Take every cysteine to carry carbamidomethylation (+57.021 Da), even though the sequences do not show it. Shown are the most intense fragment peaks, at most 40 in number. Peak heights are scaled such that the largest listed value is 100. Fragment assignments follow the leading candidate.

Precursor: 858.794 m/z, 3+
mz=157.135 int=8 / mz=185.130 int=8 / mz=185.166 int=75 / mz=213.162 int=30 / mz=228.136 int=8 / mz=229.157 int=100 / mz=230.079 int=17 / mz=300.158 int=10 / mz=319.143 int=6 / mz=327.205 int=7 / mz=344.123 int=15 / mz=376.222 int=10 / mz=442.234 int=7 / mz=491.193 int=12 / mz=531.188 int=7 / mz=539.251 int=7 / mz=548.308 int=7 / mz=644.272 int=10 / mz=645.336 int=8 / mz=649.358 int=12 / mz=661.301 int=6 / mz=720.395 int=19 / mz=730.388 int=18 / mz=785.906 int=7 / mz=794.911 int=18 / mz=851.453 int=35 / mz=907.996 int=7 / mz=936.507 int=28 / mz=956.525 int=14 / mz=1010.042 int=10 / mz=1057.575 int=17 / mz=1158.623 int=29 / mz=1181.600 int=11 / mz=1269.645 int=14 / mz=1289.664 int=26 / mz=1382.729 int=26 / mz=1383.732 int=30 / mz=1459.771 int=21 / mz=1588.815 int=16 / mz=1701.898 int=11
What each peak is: none made
Potential peptides: no reliable match

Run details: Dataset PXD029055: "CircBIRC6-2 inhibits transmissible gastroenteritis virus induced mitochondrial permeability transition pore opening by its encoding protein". The material is from Sus scrofa domesticus. Conditions of this sample: strain: IPEC-J2; material: cells; genotype: overexpression of Flag-BIRC6-236aa; treatment: TGEV infection; dose: 1 MOI; time: 12 h after infection. Proteolysis was carried out with trypsin. Instrument and fragmentation method: Orbitrap Fusion Lumos, HCD.